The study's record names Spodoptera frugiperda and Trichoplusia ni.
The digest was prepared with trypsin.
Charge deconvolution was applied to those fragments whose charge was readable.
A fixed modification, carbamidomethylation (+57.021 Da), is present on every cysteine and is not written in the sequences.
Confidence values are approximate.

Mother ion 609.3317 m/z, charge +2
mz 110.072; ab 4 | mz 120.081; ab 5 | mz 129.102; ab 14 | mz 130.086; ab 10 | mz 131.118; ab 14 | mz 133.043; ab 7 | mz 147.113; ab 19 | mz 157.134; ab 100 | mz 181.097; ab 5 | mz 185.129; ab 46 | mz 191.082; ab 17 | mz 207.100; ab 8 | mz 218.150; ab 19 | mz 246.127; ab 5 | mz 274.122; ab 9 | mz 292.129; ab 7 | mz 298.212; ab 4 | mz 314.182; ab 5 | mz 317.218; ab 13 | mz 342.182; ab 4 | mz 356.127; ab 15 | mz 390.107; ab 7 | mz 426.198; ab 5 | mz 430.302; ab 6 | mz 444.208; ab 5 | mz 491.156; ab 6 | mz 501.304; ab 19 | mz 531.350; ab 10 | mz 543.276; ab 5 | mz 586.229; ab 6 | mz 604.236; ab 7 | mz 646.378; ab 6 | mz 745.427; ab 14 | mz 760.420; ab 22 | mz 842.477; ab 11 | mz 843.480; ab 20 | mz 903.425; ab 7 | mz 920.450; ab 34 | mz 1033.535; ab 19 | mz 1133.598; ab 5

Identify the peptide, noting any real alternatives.
AILCNDTLVAK
Conf.: very strong

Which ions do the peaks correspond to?
147.11 y1 | 218.15 y2 | 317.22 y3 | 430.30 y4 | 531.35 y5 | 646.38 y6 | 760.42 y7 | 920.45 y8 | 1033.54 y9 | 185.13 b2 | 298.21 b3 | 129.10 y1-H2O | 130.09 y1-NH3 | 903.43 y8-NH3 | 157.13 a2 | 246.13 LC-CO internal | 274.12 LC internal | 390.11 CND internal | 444.21 NDTL internal | 491.16 CNDT internal | 133.04 imm. C(cam)

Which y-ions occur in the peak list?
y1, y2, y3, y4, y5, y6, y7, y8 and y9.